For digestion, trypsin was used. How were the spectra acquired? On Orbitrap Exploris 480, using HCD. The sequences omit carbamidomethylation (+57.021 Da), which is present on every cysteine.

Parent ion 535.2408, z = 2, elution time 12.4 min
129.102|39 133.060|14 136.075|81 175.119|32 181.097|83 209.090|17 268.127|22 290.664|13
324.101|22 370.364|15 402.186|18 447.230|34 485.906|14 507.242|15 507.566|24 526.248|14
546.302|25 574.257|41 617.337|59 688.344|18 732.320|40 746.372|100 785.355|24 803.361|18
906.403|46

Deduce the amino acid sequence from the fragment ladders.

The precursor is at m/z 535.2408, its charge is 2+, and its neutral mass is 1068.467 Da.

y ions read from the C-terminal end; the starting point is water plus a proton (19.018):
y1 175.119: +156.101 = R
y? 447.230: +272.111 = a gap, left open
y? 546.302: +99.072 = V
y? 617.337: +71.035 = A
y? 746.372: +129.035 = E
y? 906.403: +160.031 = C(+57.02)
From the last y ion up to MH+: 163.07 = Y

Together the steps give YCEAV{272.111}R, with each open stretch written as its mass.

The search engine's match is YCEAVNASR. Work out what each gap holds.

272.111: NAS, 272.112 by calculation
The whole peptide comes to 1068.466 Da, against 1068.467 measured.

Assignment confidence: confident, 99%
Fragment matches: 175.119 (y1) | 447.230 (y4) | 546.302 (y5) | 617.337 (y6) | 746.372 (y7) | 906.403 (y8) | 324.101 (b2) | 136.075 (Imm-Y)